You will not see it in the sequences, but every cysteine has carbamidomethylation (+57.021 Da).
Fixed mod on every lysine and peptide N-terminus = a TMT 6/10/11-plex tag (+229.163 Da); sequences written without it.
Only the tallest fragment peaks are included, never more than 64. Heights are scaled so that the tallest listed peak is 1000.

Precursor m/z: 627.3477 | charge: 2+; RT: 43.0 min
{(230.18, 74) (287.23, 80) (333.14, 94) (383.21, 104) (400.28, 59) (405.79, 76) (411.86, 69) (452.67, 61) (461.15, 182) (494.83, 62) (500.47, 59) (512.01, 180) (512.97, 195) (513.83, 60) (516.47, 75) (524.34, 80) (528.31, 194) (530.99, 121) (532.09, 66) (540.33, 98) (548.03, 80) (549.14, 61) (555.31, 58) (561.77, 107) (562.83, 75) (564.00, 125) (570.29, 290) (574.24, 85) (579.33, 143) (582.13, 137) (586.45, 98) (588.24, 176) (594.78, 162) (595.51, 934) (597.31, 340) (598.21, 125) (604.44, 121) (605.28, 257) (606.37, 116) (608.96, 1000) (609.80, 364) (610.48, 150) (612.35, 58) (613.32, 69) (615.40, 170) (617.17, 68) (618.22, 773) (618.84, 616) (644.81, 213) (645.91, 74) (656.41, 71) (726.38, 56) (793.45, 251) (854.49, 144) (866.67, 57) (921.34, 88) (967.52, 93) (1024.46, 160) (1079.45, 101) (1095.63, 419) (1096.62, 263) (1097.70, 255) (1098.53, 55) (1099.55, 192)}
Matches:
  GLQQHQTGR, 99%
Mods: only the fixed ones; Molecular formula: C49[13C]4H89N18[15N]O16; Theoretical neutral mass: 1252.6839 Da; Precursor mass error: -2.5 ppm; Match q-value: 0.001; Organism: Rattus norvegicus; Neutral mass: 1252.681 Da; Residues the ladder does not order: none
Assignments:
{(230.18, 74)[?] (287.23, 80)[b1] (333.14, 94)[y3] (383.21, 104)[?] (400.28, 59)[b2] (405.79, 76)[?] (411.86, 69)[?] (452.67, 61)[?] (461.15, 182)[y4] (494.83, 62)[?] (500.47, 59)[a3] (512.01, 180)[b7^2+] (512.97, 195)[?] (513.83, 60)[?] (516.47, 75)[?] (524.34, 80)[?] (528.31, 194)[b3] (530.99, 121)[?] (532.09, 66)[?] (540.33, 98)[b8^2+] (548.03, 80)[?] (549.14, 61)[?] (555.31, 58)[?] (561.77, 107)[?] (562.83, 75)[?] (564.00, 125)[?] (570.29, 290)[?] (574.24, 85)[?] (579.33, 143)[?] (582.13, 137)[?] (586.45, 98)[?] (588.24, 176)[?] (594.78, 162)[?] (595.51, 934)[?] (597.31, 340)[?] (598.21, 125)[?] (604.44, 121)[?] (605.28, 257)[?] (606.37, 116)[?] (608.96, 1000)[?] (609.80, 364)[?] (610.48, 150)[?] (612.35, 58)[?] (613.32, 69)[?] (615.40, 170)[?] (617.17, 68)[?] (618.22, 773)[precursor-H2O^2+] (618.84, 616)[?] (644.81, 213)[?] (645.91, 74)[?] (656.41, 71)[b4] (726.38, 56)[y6] (793.45, 251)[b5] (854.49, 144)[y7] (866.67, 57)[?] (921.34, 88)[b6] (967.52, 93)[y8] (1024.46, 160)[?] (1079.45, 101)[b8] (1095.63, 419)[?] (1096.62, 263)[?] (1097.70, 255)[?] (1098.53, 55)[?] (1099.55, 192)[?]}

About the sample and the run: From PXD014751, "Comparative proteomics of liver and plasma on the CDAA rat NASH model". This sample is of Rattus norvegicus origin. Experimental condition: strain: Han Wistar (RjHan:WI); time: 12 weeks on diet; diet: CDAA and CSAA animals mixed in one TMT plex. The proteins had been digested by trypsin. Acquisition: CID on Orbitrap Fusion Lumos. Low-resolution MS/MS; allow 0.5 m/z on fragment masses.